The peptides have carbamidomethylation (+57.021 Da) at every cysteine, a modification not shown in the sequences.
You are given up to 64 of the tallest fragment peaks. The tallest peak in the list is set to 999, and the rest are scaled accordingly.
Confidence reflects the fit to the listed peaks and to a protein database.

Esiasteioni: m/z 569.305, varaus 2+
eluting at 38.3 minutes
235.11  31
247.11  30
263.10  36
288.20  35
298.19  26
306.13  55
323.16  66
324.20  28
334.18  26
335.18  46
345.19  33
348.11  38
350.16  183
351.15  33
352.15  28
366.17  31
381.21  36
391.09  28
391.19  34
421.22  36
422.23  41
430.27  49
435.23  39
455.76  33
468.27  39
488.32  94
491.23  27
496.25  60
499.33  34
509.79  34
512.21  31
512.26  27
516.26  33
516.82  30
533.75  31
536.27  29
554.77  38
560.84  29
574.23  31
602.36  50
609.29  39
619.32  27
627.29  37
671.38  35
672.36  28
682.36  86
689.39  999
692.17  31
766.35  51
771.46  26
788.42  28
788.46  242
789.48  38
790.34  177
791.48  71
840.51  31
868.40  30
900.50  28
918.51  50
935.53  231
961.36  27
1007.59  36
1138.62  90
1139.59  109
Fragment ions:
y2: 288.20
y4: 488.32
y5: 602.36
y6: 689.39
y7: 788.46
y8: 935.53
y8++: 468.27
b3: 350.16
y6-H2O: 671.38
y6-NH3: 672.36
y8-NH3: 918.51
internal-FVS: 334.18
Suggested sequence: MAFVSNLSLR - firm
Modified residues: none | Formula: C50H84N14O14S | Calculated mass: 1136.6012 Da | Matched intensity: 48% | Bonds covered: 6 of 9 | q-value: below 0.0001 | Protein's organism: Caulobacter vibrioides | Observed mass: 1136.595 Da

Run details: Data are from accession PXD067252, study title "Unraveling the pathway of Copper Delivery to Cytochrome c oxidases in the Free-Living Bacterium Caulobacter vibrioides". The analysed material came from Caulobacter vibrioides NA1000. Digestion enzyme: trypsin. Spectra were acquired on timsTOF Pro.